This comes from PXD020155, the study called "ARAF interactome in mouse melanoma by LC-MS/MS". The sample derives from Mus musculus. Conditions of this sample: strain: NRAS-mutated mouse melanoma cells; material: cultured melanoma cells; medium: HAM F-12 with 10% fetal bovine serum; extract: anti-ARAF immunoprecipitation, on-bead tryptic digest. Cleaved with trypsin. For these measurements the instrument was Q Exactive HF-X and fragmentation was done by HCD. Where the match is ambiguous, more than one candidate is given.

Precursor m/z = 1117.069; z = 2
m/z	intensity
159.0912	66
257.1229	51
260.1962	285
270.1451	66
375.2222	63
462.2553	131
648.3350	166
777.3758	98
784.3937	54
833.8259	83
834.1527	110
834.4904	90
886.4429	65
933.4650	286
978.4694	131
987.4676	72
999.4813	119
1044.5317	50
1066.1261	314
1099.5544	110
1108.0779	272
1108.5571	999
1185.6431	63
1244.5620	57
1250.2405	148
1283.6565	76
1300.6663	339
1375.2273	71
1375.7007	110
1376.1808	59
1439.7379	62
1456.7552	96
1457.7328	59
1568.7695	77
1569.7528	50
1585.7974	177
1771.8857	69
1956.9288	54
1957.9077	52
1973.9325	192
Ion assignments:
| m/z | ion |
|---|---|
| 260.1962 | y2 |
| 375.2222 | y3 |
| 462.2553 | y4 |
| 648.3350 | y5 |
| 777.3758 | y6 |
| 933.4650 | y8 |
| 257.1229 | b2 |
| 1185.6431 | b10 |
| 1300.6663 | b11 |
| 1456.7552 | b13 |
| 1585.7974 | b14 |
| 1771.8857 | b15 |
| 1973.9325 | b17 |
| 987.4676 | b17++ |
| 1044.5317 | y18-NH3++ |
| 1439.7379 | b13-NH3 |
| 1568.7695 | b14-NH3 |
| 784.3937 | b14-H2O++ |
| 978.4694 | b17-H2O++ |
| 1108.5571 | precursor-NH3++ |
| 159.0912 | W immonium |
Likeliest peptide: QQQTMLRVSIDGVEWSDIK [firm, 99%]
Modifications: none | Explained intensity: 64% | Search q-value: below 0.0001 | Neutral mass: 2232.123 Da | Residues the ladder does not order: Q3-I10, G12-V13, I18-K19